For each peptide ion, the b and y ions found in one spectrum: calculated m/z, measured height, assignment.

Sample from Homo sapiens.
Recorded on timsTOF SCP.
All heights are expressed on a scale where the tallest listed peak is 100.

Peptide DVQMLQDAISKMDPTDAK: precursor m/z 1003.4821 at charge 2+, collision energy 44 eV
333.177:66 "y3"
343.161:73 "b3"
474.202:86 "b4"
531.277:100 "y5"
587.286:98 "b5"
646.304:86 "y6"
777.345:58 "y7"
830.371:69 "b7"
901.408:76 "b8"
905.440:76 "y8"
992.472:71 "y9"
1014.492:39 "b9"
1105.556:31 "y10"
1419.678:75 "y13"

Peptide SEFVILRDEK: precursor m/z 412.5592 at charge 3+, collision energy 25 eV
217.082:98 "b2"
330.687:84 "y5^2"
387.229:93 "y6^2"
391.182:46 "y3"
436.764:93 "y7^2"
463.219:68 "b4"
510.298:100 "y8^2"
547.283:28 "y4"
660.367:62 "y5"
773.452:83 "y6"
845.488:59 "b7"
872.520:55 "y7"

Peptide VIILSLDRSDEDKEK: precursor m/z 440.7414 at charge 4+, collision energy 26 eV
276.155:49 "y2"
404.250:70 "y3"
519.277:43 "y4"
561.257:69 "y9^2"
617.799:73 "y10^2"
648.320:46 "y5"
661.315:84 "y11^2"
717.857:100 "y12^2"
774.399:37 "y13^2"
807.423:31 "b14^2"

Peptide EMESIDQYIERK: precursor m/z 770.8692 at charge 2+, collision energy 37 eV
303.214:69 "y2"
390.133:68 "b3"
432.257:64 "y3"
477.165:61 "b4"
545.341:49 "y4"
708.404:59 "y5"
951.489:100 "y7"
1064.573:52 "y8"
1151.605:18 "y9"

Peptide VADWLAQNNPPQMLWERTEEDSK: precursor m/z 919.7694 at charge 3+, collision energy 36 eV
472.219:41 "b4"
585.303:75 "b5"
590.267:75 "y9^2"
656.340:36 "b6"
784.399:49 "b7"
824.885:51 "y13^2"
873.412:66 "y14^2"
898.442:58 "b8"
930.433:51 "y15^2"
987.455:40 "y16^2"
993.448:5 "y8"
1012.485:31 "b9"
1051.484:41 "y17^2"
1087.003:45 "y18^2"
1109.537:52 "b10"
1143.545:42 "y19^2"
1262.582:100 "b21^2"

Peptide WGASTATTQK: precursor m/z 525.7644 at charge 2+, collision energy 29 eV
244.108:68 "b2"
275.171:51 "y2"
315.145:27 "b3"
376.219:84 "y3"
402.177:43 "b4"
477.267:56 "y4"
503.225:18 "b5"
548.304:64 "y5"
649.352:81 "y6"
675.310:32 "b7"
736.384:79 "y7"
776.357:27 "b8"
807.421:100 "y8"
864.442:80 "y9"

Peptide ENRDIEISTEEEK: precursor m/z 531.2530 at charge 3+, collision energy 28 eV
276.155:29 "y2"
318.148:34 "y5^2"
379.177:30 "b6^2"
405.198:18 "y3"
418.206:36 "y7^2"
515.221:52 "b4"
529.759:16 "b9^2"
534.241:19 "y4"
628.305:31 "b5"
635.288:15 "y5"
722.320:61 "y6"
723.323:16 "b12^2"
757.348:100 "b6"
835.404:12 "y7"
870.432:5 "b7"